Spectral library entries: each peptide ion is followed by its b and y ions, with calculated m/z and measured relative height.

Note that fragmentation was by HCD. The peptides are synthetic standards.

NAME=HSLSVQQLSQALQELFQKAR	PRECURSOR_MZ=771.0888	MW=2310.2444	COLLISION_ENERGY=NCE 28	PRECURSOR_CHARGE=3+
175.1190,25 "y1"
225.0982,98 "b2"
246.1561,20 "y2"
326.6743,13 "b6 2+"
338.1823,30 "b3"
374.2510,21 "y3"
381.7347,12 "y6 2+"
390.7036,26 "b7 2+"
447.2456,37 "b8 2+"
490.7616,16 "b9 2+"
502.3096,20 "y4"
524.2827,22 "b5"
554.7909,11 "b10 2+"
566.8273,21 "y9 2+"
590.3094,86 "b11 2+"
602.3458,16 "y10 2+"
646.8515,12 "b12 2+"
649.3780,47 "y5"
652.3413,24 "b6"
666.3751,12 "y11 2+"
709.8912,24 "y12 2+"
710.8808,12 "b13 2+"
762.4621,26 "y6"
775.4021,32 "b14 2+"
780.3999,41 "b7"
891.5047,57 "y7"
893.4839,32 "b8"
894.4918,35 "y15 2+"
944.0260,20 "y16 2+"
980.5160,21 "b9"
987.5420,76 "y17 2+"
1019.5632,64 "y8"
1044.0840,98 "y18 2+"
1087.6000,100 "y19 2+"
1108.5746,10 "b10"
1132.6473,35 "y9"
1179.6117,29 "b11"
1203.6844,23 "y10"
1292.6957,12 "b12"
1331.7430,10 "y11"
1418.7750,16 "y12"

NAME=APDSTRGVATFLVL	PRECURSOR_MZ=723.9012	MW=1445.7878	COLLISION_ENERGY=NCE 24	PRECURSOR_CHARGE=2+
132.1019,4 "y1"
231.1703,30 "y2"
284.1241,3 "b3"
344.2544,6 "y3"
478.7434,5 "b10 2+"
491.3228,2 "y4"
552.2776,40 "b11 2+"
592.3705,2 "y5"
608.8196,100 "b12 2+"
628.3049,3 "b6"
658.3539,65 "b13 2+"
688.3826,3 "y13 2+"
784.3948,11 "b8"
855.4319,9 "b9"
956.4796,8 "b10"
1103.5480,24 "b11"
1216.6321,50 "b12"
1315.7004,3 "b13"

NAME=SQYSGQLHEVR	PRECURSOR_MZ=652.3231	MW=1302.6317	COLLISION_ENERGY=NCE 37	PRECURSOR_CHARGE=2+
175.1190,19 "y1"
216.0979,100 "b2"
274.1874,39 "y2"
379.1612,10 "b3"
403.2299,18 "y3"
463.2462,11 "y8 2+"
540.2889,36 "y4"
544.7778,8 "y9 2+"
653.3729,30 "y5"
781.4315,10 "y6"
838.4530,45 "y7"
925.4850,86 "y8"
1088.5483,84 "y9"

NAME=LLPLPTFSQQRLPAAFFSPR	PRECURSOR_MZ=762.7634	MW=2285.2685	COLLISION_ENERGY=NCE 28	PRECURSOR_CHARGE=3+
175.1190,1 "y1"
227.1754,12 "b2"
324.2282,6 "b3"
437.3122,2 "b4"
446.7374,1 "y8 2+"
506.2722,1 "y4"
581.3300,1 "y10 2+"
645.3593,1 "y11 2+"
653.3406,1 "y5"
709.3886,1 "y12 2+"
724.3777,1 "y6"
752.9046,5 "y13 2+"
826.4388,5 "y14 2+"
876.9626,5 "y15 2+"
892.4676,3 "y8"
925.4890,100 "y16 2+"
982.0311,6 "y17 2+"
1030.5575,46 "y18 2+"

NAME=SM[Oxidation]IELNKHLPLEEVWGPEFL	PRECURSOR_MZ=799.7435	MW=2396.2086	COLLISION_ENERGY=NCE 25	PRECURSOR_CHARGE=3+
132.1019,20 "y1"
235.0747,19 "b2"
279.1703,100 "y2"
348.1588,12 "b3"
477.2014,8 "b4"
505.2657,24 "y4"
562.2871,25 "y5"
590.2854,6 "b5"
711.3765,6 "b12 2+"
748.3665,21 "y6"
775.8978,24 "b13 2+"
825.4320,33 "b14 2+"
904.4725,15 "y15 2+"
918.4717,39 "b15 2+"
946.9824,45 "b16 2+"
976.4775,7 "y8"
1060.0300,57 "b18 2+"
1082.5663,18 "b9"

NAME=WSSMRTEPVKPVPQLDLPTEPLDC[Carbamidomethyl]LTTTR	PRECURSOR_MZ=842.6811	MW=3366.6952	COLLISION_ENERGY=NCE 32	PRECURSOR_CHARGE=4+
175.1190,28 "y1"
274.1186,8 "b2"
276.1666,5 "y2"
376.1920,6 "y6 2+"
377.2143,14 "y3"
478.2620,35 "y4"
538.7739,83 "y9 2+"
591.3461,16 "y5"
617.9856,11 "b16 3+"
650.3293,15 "b11 2+"
699.8635,12 "b12 2+"
702.3454,30 "y12 2+"
748.3900,9 "b13 2+"
751.3767,38 "y6"
812.4193,13 "b14 2+"
866.4036,58 "y7"
878.3825,25 "b7"
926.4594,71 "b24 3+"
926.4747,71 "b16 2+"
979.4877,23 "y8"
983.0168,30 "b17 2+"
1074.5037,23 "b9"
1076.5405,100 "y9"
1146.5883,24 "b20 2+"
1147.6067,18 "y20 2+"
1202.5986,15 "b10"
1205.5830,16 "y10"
1398.7198,10 "b12"
1403.6835,23 "y12"

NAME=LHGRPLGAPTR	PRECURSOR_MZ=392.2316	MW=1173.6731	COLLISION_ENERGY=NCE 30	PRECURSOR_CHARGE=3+
175.1190,13 "y1"
187.1133,3 "y3 2+"
222.6319,1 "y4 2+"
232.6400,1 "b4 2+"
251.1503,15 "b2"
281.1664,2 "b5 2+"
356.2110,5 "y7 2+"
373.2194,9 "y3"
401.7378,1 "b8 2+"
434.2616,1 "y8 2+"
444.2565,3 "y4"
462.7723,100 "y9 2+"
501.2780,12 "y5"
531.3018,46 "y10 2+"
614.3621,2 "y6"
711.4148,17 "y7"

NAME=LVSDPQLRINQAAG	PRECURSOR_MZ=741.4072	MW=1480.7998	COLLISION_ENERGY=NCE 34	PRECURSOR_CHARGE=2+
147.0764,8 "y2"
213.1598,50 "b2"
218.1135,2 "y3"
300.1918,6 "b3"
346.1721,1 "y4"
415.2187,7 "b4"
534.3015,4 "y10 2+"
568.8248,1 "b10 2+"
632.8541,2 "b11 2+"
640.3301,2 "b6"
729.4002,10 "y7"
753.4141,2 "b7"
842.4843,7 "y8"
909.5153,7 "b8"
970.5428,5 "y9"
1022.5993,3 "b9"
1067.5956,100 "y10"
1136.6422,6 "b10"
1182.6226,7 "y11"
1264.7008,2 "b11"
1269.6545,38 "y12"
1335.7379,1 "b12"
1368.7230,2 "y13"